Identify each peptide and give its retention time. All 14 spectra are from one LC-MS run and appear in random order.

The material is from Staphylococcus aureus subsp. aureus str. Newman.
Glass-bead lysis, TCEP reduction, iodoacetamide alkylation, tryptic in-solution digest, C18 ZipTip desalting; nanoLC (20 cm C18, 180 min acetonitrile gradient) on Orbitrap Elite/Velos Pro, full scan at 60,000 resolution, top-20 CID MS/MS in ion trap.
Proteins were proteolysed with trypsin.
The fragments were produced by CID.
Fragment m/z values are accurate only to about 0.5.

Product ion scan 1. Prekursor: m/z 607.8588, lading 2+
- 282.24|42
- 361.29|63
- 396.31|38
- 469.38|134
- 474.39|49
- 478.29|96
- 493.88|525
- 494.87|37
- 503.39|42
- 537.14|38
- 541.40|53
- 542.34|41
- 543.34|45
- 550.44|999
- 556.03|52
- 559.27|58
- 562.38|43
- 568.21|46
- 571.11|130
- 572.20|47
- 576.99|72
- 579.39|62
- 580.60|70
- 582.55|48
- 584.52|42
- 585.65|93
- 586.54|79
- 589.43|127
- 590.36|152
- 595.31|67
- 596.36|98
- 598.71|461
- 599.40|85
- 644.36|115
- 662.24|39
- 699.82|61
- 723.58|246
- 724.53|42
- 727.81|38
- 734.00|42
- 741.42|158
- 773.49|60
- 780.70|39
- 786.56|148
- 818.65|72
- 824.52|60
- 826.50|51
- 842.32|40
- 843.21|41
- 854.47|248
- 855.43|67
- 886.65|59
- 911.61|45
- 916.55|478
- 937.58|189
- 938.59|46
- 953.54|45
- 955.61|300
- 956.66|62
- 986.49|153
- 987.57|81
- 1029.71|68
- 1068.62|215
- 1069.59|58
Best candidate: DGRLEGLITIK (confidence 99%)
What each peak is:
* 550.44 = y(10) 2+
* 598.71 = parent-H2O 2+
* 955.61 = b(9)
* 854.47 = b(8)
* 1068.62 = b(10)
* 937.58 = b(9)-H2O
* 741.42 = b(7)
* 644.36 = y(6)
* 478.29 = b(9) 2+
* 855.43 = b(8) 13C
* 361.29 = y(3)
* 956.66 = b(9) 13C
* 773.49 = y(7)
* 886.65 = y(8)
* 1069.59 = b(10) 13C
* 826.50 = a(8)
* 474.39 = y(4)
* 543.34 = a(5)
Retention time: 81.9 min

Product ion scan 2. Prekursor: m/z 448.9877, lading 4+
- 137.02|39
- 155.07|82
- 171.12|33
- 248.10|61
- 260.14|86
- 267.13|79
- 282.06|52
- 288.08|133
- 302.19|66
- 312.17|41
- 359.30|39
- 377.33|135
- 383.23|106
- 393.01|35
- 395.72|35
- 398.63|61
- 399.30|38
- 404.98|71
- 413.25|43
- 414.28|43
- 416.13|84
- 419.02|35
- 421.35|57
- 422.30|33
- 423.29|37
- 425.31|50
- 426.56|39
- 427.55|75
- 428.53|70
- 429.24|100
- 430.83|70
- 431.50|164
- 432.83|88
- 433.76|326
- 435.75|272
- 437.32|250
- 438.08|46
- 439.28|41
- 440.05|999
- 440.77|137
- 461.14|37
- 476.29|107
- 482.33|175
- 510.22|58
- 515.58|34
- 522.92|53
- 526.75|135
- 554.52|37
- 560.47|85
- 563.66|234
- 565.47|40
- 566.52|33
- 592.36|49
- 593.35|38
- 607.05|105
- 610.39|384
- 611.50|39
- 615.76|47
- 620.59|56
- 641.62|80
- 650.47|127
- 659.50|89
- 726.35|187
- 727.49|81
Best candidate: NTKVENDKVTTSVETK (confidence 99%)
What each peak is:
* 440.05 = b(12) 3+
* 377.33 = y(3)
* 650.47 = b(12)-H2O 2+
* 476.29 = y(4)
* 607.05 = b(11)-H2O 2+
* 659.50 = b(12) 2+
* 432.83 = y(8) 2+
* 560.47 = y(15) 3+
* 425.31 = b(4)-H2O
* 565.47 = b(10) 2+
* 359.30 = y(3)-H2O
Retention time: 25.4 min

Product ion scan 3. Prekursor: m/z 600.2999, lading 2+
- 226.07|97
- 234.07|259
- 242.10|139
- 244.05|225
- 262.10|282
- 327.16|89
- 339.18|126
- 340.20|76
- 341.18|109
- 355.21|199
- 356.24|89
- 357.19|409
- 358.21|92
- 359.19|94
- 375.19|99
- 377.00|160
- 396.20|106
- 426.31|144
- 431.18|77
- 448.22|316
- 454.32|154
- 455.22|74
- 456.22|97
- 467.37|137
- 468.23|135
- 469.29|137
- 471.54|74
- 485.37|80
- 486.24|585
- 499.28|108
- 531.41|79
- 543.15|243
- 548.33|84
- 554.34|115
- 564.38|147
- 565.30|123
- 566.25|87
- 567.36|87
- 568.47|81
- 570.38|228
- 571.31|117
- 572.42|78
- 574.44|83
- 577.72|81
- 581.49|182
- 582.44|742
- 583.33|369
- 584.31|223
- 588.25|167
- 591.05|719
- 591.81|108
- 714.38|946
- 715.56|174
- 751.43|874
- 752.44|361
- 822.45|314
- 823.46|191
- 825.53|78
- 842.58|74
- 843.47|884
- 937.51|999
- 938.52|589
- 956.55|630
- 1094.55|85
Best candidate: NELELPENNK (confidence 99%)
What each peak is:
* 714.38 = y(6)
* 843.47 = y(7)
* 591.05 = parent-H2O 2+
* 956.55 = y(8)
* 486.24 = b(4)
* 357.19 = b(3)
* 244.05 = b(2)
* 715.56 = y(6) 13C
* 469.29 = b(4)-NH3
* 339.18 = b(3)-H2O
* 375.19 = y(3)
* 226.07 = b(2)-H2O
Retention time: 54.6 min

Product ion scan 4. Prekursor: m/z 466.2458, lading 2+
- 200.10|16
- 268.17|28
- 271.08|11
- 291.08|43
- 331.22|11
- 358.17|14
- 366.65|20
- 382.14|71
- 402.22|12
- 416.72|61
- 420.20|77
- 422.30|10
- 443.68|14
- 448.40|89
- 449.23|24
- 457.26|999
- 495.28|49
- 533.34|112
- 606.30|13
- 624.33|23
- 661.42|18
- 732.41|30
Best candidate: QAAQIEGSK (confidence 99%)
What each peak is:
* 457.26 = parent-H2O 2+
* 533.34 = y(5)
* 420.20 = y(4)
* 382.14 = b(4)-NH3
* 495.28 = b(5)-NH3
* 291.08 = y(3)
* 732.41 = y(7)
* 624.33 = b(6)-NH3
* 200.10 = b(2)
Retention time: 17.2 min

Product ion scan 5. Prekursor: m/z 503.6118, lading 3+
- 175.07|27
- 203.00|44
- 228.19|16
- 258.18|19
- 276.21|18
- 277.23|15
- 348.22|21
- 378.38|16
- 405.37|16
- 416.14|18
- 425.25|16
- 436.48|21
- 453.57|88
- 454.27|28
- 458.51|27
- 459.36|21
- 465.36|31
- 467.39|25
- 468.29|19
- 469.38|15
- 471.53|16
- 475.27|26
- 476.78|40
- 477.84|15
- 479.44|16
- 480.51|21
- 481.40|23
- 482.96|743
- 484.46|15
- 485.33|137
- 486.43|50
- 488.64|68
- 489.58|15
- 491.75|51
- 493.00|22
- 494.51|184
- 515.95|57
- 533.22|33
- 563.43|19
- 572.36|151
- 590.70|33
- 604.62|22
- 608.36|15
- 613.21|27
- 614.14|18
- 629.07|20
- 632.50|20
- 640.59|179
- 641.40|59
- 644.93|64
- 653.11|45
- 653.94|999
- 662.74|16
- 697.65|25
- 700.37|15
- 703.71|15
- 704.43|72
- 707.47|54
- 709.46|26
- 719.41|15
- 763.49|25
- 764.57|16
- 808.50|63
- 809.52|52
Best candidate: TTYLTPLSDKIEK (confidence 99%)
What each peak is:
* 653.94 = y(11) 2+
* 572.36 = y(10) 2+
* 704.43 = y(12) 2+
* 515.95 = y(9) 2+
* 203.00 = b(2)
* 465.36 = y(8) 2+
* 175.07 = a(2)
* 348.22 = b(3)-H2O
Retention time: 69.1 min

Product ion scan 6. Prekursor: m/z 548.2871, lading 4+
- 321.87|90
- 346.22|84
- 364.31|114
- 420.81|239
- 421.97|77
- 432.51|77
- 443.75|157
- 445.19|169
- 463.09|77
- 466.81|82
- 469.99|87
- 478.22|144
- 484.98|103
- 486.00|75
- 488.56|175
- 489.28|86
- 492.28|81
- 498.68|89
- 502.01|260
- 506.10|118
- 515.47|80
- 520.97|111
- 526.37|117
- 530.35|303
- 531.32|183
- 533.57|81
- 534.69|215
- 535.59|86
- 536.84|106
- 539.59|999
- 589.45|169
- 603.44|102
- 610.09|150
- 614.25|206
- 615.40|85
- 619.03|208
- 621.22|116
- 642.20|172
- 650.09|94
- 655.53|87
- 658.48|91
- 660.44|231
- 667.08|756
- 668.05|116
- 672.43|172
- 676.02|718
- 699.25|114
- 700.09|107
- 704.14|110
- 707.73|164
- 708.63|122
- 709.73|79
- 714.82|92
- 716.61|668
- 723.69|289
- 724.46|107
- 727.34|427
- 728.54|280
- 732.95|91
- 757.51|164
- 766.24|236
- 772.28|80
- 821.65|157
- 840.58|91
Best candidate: HFAEELLNGYKEVATNAGVK (confidence 99%)
What each peak is:
* 667.08 = y(13)-H2O 2+
* 676.02 = y(13) 2+
* 716.61 = b(12) 2+
* 727.34 = b(6)
* 766.24 = b(13) 2+
* 660.44 = y(7)
* 619.03 = y(12) 2+
* 614.25 = b(5)
* 589.45 = y(6)
* 840.58 = b(7)
* 615.40 = b(5) 13C
Retention time: 107.5 min

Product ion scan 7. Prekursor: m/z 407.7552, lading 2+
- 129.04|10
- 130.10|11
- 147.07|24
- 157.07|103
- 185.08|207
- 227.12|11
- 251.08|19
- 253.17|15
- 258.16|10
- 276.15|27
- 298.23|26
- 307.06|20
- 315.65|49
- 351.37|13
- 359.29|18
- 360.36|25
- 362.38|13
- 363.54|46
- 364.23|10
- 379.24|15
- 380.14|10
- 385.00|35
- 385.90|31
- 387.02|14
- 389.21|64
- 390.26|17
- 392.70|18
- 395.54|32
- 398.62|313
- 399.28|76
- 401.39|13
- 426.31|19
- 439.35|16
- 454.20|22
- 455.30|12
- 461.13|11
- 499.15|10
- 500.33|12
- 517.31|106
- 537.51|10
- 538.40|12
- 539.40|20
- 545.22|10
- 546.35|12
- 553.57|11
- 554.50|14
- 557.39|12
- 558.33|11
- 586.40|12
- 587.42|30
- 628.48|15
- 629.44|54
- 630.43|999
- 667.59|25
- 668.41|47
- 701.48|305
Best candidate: IALQLEK (confidence 99%)
What each peak is:
* 630.43 = y(5)
* 398.62 = parent-H2O 2+
* 701.48 = y(6)
* 185.08 = b(2)
* 517.31 = y(4)
* 157.07 = a(2)
* 389.21 = y(3)
* 315.65 = y(5) 2+
* 668.41 = b(6)
* 276.15 = y(2)
* 298.23 = b(3)
* 147.07 = y(1)
* 539.40 = b(5)
* 390.26 = y(3) 13C
Retention time: 54.6 min

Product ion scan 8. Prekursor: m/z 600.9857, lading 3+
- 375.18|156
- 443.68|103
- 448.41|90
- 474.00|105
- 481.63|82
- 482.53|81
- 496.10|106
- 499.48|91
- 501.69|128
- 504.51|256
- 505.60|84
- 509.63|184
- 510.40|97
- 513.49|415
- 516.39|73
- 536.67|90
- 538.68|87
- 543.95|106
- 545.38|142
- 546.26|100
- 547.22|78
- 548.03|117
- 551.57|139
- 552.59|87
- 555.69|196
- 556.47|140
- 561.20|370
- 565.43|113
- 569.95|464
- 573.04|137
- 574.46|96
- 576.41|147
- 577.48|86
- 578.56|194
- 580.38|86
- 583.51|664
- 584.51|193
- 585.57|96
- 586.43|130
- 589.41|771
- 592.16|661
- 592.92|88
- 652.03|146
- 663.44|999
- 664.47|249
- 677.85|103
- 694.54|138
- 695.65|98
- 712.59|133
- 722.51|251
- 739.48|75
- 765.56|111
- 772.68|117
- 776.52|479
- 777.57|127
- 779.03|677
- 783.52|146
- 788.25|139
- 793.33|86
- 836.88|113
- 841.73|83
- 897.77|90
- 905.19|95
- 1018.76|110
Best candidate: EKLQNVANQLSQDSVK (confidence 99%)
What each peak is:
* 663.44 = y(6)
* 776.52 = y(7)
* 569.95 = b(10) 2+
* 513.49 = b(9) 2+
* 664.47 = y(6) 13C
* 576.41 = y(5)
* 652.03 = y(12) 2+
* 783.52 = b(7)
* 545.38 = y(10) 2+
* 712.59 = b(6)
* 777.57 = y(7) 13C
* 772.68 = y(14) 2+
* 836.88 = y(15) 2+
* 499.48 = b(4)
* 448.41 = y(4)
Retention time: 61.6 min

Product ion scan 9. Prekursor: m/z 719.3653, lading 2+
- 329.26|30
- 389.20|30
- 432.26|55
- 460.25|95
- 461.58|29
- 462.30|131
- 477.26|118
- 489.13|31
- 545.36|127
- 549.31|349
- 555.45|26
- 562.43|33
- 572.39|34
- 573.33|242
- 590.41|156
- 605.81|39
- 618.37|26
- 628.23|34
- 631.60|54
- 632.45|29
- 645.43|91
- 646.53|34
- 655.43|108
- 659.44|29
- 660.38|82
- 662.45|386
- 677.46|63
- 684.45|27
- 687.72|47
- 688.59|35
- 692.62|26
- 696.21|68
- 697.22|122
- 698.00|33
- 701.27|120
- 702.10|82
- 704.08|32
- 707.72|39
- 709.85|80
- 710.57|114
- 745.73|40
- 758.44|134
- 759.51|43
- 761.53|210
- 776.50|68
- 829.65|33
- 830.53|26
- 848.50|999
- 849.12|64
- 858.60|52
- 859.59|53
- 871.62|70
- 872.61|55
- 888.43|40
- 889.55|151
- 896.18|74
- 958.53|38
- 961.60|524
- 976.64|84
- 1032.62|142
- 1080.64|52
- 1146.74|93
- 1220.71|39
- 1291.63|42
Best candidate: GAYNAISVLSDEAK (confidence 99%)
What each peak is:
* 848.50 = y(8)
* 961.60 = y(9)
* 662.45 = y(6)
* 549.31 = y(5)
* 573.33 = b(6)-NH3
* 761.53 = y(7)
* 590.41 = b(6)
* 889.55 = b(9)
* 1032.62 = y(10)
* 758.44 = b(8)-H2O
* 462.30 = y(4)
* 477.26 = b(5)
* 710.57 = parent-H2O 2+
* 655.43 = y(12) 2+
* 460.25 = b(5)-NH3
* 1146.74 = y(11)
* 645.43 = y(6)-NH3
* 976.64 = b(10)
* 660.38 = b(7)-NH3
* 871.62 = b(9)-H2O
* 776.50 = b(8)
* 677.46 = b(7)
* 1220.71 = b(12)
* 958.53 = b(10)-H2O
* 646.53 = y(6)-NH3 13C
* 572.39 = b(6)-H2O
* 562.43 = a(6)
* 389.20 = b(4)-NH3
* 329.26 = y(3)-H2O
* 659.44 = b(7)-H2O
Retention time: 86.3 min

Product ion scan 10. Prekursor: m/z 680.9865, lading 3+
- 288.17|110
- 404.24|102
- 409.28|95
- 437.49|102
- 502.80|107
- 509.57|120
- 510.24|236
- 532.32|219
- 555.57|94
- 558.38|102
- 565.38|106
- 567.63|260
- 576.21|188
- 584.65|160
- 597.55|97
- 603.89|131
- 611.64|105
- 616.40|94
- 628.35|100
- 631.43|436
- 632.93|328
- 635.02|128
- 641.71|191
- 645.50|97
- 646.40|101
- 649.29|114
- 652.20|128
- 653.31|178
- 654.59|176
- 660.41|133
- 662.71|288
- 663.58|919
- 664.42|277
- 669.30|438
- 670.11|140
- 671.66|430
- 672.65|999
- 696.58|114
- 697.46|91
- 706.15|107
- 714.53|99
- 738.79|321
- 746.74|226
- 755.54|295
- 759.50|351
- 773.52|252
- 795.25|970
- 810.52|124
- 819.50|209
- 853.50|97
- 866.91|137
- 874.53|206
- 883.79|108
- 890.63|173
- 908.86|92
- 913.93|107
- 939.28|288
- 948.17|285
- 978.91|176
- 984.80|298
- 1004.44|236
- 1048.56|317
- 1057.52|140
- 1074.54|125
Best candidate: YQHTTAATYNMQVQQEK (confidence 99%)
What each peak is:
* 631.43 = y(5)
* 759.50 = y(6)
* 632.93 = b(11)-H2O 2+
* 755.54 = b(13) 2+
* 948.17 = b(16) 2+
* 773.52 = b(7)
* 532.32 = y(4)
* 819.50 = b(14) 2+
* 874.53 = b(8)
* 890.63 = y(7)
* 584.65 = y(9) 2+
* 635.02 = y(10) 2+
* 883.79 = b(15) 2+
* 502.80 = y(8) 2+
* 706.15 = y(12) 2+ or b(12) 2+
* 404.24 = y(3)
Retention time: 40.5 min

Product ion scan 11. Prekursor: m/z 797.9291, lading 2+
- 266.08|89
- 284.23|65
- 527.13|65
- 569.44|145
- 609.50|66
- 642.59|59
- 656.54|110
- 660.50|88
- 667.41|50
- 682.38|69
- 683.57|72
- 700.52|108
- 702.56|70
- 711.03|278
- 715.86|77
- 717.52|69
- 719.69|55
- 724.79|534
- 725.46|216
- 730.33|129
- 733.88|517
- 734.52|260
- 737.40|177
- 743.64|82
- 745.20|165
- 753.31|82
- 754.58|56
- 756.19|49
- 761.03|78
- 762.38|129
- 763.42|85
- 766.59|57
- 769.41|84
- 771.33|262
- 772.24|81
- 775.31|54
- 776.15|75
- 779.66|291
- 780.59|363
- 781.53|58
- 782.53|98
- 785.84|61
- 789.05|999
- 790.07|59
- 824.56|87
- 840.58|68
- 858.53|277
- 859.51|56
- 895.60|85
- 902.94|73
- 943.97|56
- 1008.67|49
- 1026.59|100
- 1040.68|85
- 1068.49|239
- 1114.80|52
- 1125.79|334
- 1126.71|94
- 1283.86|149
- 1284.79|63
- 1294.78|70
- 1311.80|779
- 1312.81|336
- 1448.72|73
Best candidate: RVAIEMASPLGWHK (confidence 99%)
What each peak is:
* 789.05 = parent-H2O 2+
* 1311.80 = b(12)
* 724.79 = b(13) 2+
* 1312.81 = b(12) 13C
* 1125.79 = b(11)
* 711.03 = y(13)-H2O 2+
* 858.53 = b(8)
* 771.33 = b(7)
* 1068.49 = b(10)
* 737.40 = y(6)
* 1283.86 = a(12)
* 569.44 = b(5)
* 656.54 = b(12) 2+
* 700.52 = b(6)
* 1026.59 = y(9)
* 1126.71 = b(11) 13C
* 824.56 = y(7)
* 895.60 = y(8)
* 1040.68 = a(10)
* 753.31 = b(7)-H2O
* 772.24 = b(7) 13C
* 1448.72 = b(13)
* 683.57 = b(6)-NH3
* 1294.78 = b(12)-NH3
* 682.38 = b(6)-H2O
* 840.58 = b(8)-H2O
* 284.23 = y(2)
* 754.58 = b(7)-NH3
* 859.51 = b(8) 13C
* 1008.67 = y(9)-H2O
Retention time: 71.9 min

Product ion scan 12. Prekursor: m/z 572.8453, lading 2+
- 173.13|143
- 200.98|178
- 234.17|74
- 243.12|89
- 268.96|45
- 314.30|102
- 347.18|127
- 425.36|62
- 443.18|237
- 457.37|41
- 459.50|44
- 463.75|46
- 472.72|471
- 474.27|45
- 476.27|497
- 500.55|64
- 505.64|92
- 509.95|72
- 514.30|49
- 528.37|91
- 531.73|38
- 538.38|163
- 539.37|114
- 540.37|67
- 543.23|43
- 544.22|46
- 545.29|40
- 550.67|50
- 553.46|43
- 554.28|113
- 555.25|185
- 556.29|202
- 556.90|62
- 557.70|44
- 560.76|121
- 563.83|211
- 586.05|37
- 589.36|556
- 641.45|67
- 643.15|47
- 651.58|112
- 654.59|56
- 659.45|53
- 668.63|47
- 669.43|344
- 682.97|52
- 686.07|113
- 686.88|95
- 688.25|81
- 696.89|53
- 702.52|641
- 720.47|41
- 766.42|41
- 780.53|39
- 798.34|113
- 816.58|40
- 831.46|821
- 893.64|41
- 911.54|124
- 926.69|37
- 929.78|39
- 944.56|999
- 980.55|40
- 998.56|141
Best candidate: SLLEILEISK (confidence 99%)
What each peak is:
* 944.56 = y(8)
* 831.46 = y(7)
* 702.52 = y(6)
* 589.36 = y(5)
* 476.27 = y(4)
* 472.72 = y(8) 2+
* 669.43 = b(6)
* 443.18 = b(4)
* 563.83 = parent-H2O 2+
* 556.29 = b(5)
* 200.98 = b(2)
* 538.38 = b(5)-H2O
* 173.13 = a(2)
* 998.56 = b(9)
* 347.18 = y(3)
* 911.54 = b(8)
* 798.34 = b(7)
* 314.30 = b(3)
* 528.37 = a(5)
* 234.17 = y(2)
* 641.45 = a(6)
* 425.36 = b(4)-H2O
* 893.64 = b(8)-H2O
* 980.55 = b(9)-H2O
* 780.53 = b(7)-H2O
Retention time: 127.9 min

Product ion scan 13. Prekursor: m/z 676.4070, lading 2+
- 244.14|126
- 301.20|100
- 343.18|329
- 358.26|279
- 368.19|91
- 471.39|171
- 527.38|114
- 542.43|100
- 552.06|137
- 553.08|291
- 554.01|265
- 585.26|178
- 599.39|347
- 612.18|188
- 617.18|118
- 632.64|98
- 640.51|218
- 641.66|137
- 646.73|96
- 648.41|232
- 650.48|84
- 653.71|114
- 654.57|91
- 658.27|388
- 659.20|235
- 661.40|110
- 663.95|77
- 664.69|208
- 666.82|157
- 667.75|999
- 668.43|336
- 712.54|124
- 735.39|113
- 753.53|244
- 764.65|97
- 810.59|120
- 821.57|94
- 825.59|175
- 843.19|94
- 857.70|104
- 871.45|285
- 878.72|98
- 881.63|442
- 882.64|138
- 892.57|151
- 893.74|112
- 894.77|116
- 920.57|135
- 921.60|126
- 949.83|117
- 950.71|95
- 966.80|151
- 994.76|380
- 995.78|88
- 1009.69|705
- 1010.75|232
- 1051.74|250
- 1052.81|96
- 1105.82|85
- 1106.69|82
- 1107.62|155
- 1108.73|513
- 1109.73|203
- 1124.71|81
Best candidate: RADAILLGAIGGPK (confidence 99%)
What each peak is:
* 667.75 = parent-H2O 2+
* 1009.69 = y(11)
* 1108.73 = b(12)
* 881.63 = b(9)
* 994.76 = b(10)
* 599.39 = y(7)
* 343.18 = b(3)
* 358.26 = y(4)
* 1051.74 = b(11)
* 753.53 = b(7)
* 1010.75 = y(11) 13C
* 640.51 = b(6)
* 1109.73 = b(12) 13C
* 825.59 = y(9)
* 471.39 = y(5)
* 882.64 = b(9) 13C
* 244.14 = y(2)
* 712.54 = y(8)
* 810.59 = b(8)
* 527.38 = b(5)
* 301.20 = y(3)
* 542.43 = y(6)
* 1052.81 = b(11) 13C
* 995.78 = b(10) 13C
* 1124.71 = y(12)
Retention time: 82.3 min

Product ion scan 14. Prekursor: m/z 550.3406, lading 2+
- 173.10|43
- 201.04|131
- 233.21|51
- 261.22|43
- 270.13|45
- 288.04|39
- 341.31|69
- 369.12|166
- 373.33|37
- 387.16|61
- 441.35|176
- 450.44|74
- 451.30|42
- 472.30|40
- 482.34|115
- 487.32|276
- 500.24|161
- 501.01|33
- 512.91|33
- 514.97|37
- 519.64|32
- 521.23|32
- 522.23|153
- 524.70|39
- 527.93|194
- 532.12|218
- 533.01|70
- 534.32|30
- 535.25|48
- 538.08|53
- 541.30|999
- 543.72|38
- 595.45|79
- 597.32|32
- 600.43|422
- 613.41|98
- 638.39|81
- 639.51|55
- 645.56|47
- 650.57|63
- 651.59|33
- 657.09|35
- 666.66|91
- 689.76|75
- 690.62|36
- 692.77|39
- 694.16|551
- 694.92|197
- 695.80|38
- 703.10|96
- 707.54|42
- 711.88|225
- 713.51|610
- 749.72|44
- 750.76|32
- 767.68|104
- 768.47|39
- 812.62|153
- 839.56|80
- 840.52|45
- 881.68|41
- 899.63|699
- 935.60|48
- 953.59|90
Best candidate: AESVLINLLK (confidence 99%)
What each peak is:
* 541.30 = parent-H2O 2+
* 899.63 = y(8)
* 713.51 = y(6)
* 600.43 = y(5)
* 487.32 = y(4)
* 441.35 = y(8)-H2O 2+
* 369.12 = b(4)-H2O
* 500.24 = b(5)
* 812.62 = y(7)
* 201.04 = b(2)
* 482.34 = b(5)-H2O
* 613.41 = b(6)
* 953.59 = b(9)
* 595.45 = b(6)-H2O
* 450.44 = y(8) 2+
* 387.16 = b(4)
* 935.60 = b(9)-H2O
* 270.13 = b(3)-H2O
* 840.52 = b(8)
* 173.10 = a(2)
* 881.68 = y(8)-H2O
* 472.30 = a(5)
* 373.33 = y(3)
* 514.97 = y(9) 2+
Retention time: 103.6 min